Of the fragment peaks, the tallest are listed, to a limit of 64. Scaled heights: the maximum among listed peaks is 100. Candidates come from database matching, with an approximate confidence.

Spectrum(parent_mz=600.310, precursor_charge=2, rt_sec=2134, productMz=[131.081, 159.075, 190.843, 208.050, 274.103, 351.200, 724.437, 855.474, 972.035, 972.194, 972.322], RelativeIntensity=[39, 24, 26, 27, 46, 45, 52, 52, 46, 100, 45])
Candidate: SADAMLLFFGK
Probability: 99%
Close rivals: nothing close
Modifications: none; Chemical formula: C56H86N12O15S; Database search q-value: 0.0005; Precursor neutral mass: 1198.605 Da; Order taken from the database: S1-A2, L6-F8, F9-K11
Assignments: 131.08 (a2), 159.08 (b2), 274.10 (b3), 351.20 (y3), 724.44 (y6), 855.47 (y7)

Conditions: This sample is of Spironucleus salmonicida origin. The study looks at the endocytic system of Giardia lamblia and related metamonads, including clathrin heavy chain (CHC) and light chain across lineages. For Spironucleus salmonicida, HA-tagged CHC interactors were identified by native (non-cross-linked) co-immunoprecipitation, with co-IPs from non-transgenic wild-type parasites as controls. Sample details: extract: native anti-HA co-immunoprecipitation eluate. Digestion protease: trypsin. Instrument for these spectra: Orbitrap Fusion Lumos.